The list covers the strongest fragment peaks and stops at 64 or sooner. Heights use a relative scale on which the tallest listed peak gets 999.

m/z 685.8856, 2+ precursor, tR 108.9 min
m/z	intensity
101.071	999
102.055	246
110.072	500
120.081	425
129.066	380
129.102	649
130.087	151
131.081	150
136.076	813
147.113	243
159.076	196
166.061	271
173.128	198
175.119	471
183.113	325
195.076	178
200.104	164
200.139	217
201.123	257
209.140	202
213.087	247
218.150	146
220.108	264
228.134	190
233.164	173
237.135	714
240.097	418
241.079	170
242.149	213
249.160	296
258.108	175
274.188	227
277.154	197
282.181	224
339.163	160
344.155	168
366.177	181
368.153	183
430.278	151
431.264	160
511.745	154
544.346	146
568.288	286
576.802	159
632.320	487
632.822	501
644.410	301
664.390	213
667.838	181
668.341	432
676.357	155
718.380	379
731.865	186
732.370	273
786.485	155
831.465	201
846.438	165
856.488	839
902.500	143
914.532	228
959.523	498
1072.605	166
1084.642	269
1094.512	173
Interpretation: SAQGIQELLNVAK [high, 90%]
Modified residues: none | Elemental formula: C59H103N17O20 | Error: +0.1 ppm | Backbone bonds with an ion: 9 of 12 | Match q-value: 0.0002 | Source protein: Ectonucleoside triphosphate diphosphohydrolase 6 (Entpd6, Q3U0P5) | Species: Mus musculus | Residues the ladder does not order: S1-A2, E7-L8, N10-V11
Peak annotations:
147.113 → y1
218.150 → y2
431.264 → y4
544.346 → y5
786.485 → y7
914.532 → y8
1084.642 → y10
159.076 → b2
344.155 → b4
129.102 → y1-H2O
130.087 → y1-NH3
200.139 → y2-H2O
201.123 → y2-NH3
131.081 → a2
101.071 → immonium Q
102.055 → immonium E

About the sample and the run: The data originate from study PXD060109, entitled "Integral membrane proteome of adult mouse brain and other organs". The biological material was derived from Mus musculus. Experimental condition: genotype: wild type; material: bladder; extract: integral membrane fraction (carbonate-extracted); time: adult. For digestion, trypsin was used.